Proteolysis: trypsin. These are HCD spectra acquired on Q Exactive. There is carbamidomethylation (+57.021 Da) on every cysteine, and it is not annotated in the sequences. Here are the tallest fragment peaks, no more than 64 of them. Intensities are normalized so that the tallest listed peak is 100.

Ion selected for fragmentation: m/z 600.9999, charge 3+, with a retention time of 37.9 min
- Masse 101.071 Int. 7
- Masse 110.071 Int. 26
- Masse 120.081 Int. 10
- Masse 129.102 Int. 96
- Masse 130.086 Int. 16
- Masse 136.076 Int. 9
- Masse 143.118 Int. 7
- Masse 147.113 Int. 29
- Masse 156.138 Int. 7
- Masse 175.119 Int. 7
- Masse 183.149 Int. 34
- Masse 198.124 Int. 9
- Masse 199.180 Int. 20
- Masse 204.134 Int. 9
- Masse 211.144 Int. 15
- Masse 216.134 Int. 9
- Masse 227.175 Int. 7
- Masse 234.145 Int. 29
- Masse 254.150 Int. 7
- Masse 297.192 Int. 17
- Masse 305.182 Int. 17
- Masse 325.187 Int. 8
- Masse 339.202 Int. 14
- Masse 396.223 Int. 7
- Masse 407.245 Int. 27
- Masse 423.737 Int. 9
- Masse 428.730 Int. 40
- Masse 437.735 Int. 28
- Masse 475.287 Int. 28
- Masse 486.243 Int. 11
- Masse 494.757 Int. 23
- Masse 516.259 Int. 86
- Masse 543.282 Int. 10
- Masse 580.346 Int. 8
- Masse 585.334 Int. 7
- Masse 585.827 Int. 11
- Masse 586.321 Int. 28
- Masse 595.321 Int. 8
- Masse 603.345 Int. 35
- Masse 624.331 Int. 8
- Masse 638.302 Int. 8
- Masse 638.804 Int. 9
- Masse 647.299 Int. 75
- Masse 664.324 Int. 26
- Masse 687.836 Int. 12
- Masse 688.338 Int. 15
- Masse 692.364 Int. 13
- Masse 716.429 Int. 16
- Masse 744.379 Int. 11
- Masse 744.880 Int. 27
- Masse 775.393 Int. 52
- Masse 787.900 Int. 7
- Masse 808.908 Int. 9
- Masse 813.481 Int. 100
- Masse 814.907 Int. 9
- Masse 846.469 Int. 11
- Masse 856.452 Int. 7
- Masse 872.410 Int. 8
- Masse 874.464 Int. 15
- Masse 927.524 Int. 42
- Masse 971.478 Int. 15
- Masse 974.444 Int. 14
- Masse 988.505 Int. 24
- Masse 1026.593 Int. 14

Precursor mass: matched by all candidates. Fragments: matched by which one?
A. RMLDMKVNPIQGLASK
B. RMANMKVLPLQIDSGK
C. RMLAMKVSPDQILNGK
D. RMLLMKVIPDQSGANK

Option A, RMLDMKVNPIQGLASK.

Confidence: 99%
Labelled peaks: y8 at 813.481; y1-H2O at 129.102; b4 at 516.259; b5 at 647.299; b6 at 775.393; y9 at 927.524; b7-H2O++ at 428.730; y6 at 603.345; internal PI-CO at 183.149; y1 at 147.113; y2 at 234.145; y5 at 475.287; y6-NH3 at 586.321; b7++ at 437.735; y8++ at 407.245; b8 at 988.505; b8++ at 494.757; y3 at 305.182; y1-NH3 at 130.086; y7 at 716.429; b7 at 874.464; b8-NH3 at 971.478; internal PI at 211.144; y10 at 1026.593; internal PIQ at 339.202; b12++ at 692.364; a7 at 846.469; b8-NH3++ at 486.243; b9++ at 543.282; y2-H2O at 216.134; precursor-NH3+++ at 595.321; internal PIQGLA at 580.346; internal NPI at 325.187; y6-H2O at 585.334; immonium Q at 101.071; internal PIQG at 396.223; b7-H2O at 856.452